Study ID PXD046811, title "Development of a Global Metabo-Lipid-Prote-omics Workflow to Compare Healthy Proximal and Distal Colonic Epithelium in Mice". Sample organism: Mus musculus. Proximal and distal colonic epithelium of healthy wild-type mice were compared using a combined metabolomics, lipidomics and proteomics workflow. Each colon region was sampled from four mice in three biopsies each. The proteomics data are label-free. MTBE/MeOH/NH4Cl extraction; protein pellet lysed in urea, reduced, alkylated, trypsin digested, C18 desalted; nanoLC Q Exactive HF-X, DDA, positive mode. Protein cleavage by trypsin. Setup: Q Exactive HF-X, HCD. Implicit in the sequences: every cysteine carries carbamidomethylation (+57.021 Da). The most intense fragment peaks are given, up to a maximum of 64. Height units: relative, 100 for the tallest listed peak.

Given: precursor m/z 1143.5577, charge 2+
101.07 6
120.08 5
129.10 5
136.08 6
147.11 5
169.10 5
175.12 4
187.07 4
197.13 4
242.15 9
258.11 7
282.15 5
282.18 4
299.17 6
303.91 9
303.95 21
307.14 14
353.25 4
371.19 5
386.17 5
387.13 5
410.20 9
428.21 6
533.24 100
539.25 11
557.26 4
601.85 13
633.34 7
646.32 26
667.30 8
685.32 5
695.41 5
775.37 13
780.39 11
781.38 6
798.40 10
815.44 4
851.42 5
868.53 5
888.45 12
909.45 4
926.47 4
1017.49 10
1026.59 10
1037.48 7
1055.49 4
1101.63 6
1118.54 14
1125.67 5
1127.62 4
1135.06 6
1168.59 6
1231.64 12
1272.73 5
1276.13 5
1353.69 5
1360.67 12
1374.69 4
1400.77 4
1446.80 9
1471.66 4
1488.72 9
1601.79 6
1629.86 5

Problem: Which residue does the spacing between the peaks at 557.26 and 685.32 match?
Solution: Gap of 128.06 observed, consistent with residue mass 128.06 for glutamine (Q).

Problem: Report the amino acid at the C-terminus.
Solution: Lysine, written K.

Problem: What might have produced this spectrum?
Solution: EGLQEQLQELTELELPECK, 0.90

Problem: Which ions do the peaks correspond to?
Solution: 147.11 (y1); 307.14 (y2); 533.24 (y4); 646.32 (y5); 775.37 (y6); 888.45 (y7); 1017.49 (y8); 1118.54 (y9); 1231.64 (y10); 1360.67 (y11); 1488.72 (y12); 1601.79 (y13); 187.07 (b2); 428.21 (b4); 557.26 (b5); 685.32 (b6); 798.40 (b7); 926.47 (b8); 1055.49 (b9); 1168.59 (b10); 129.10 (y1-H2O); 282.15 (b3-H2O); 410.20 (b4-H2O); 539.25 (b5-H2O); 667.30 (b6-H2O); 780.39 (b7-H2O); 781.38 (b7-NH3); 909.45 (b8-NH3); 1037.48 (b9-H2O); 1135.06 (p-NH3^2); 242.15 (int(LQ)); 258.11 (int(QE)); 299.17 (int(GLQ)); 371.19 (int(LQE)); 386.17 (int(QEQ)); 387.13 (int(PEC)); 101.07 (imm. Q)

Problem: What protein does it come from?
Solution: Keratinocyte-associated protein 3 (Krtcap3, Q8K177), residues 200 to 218.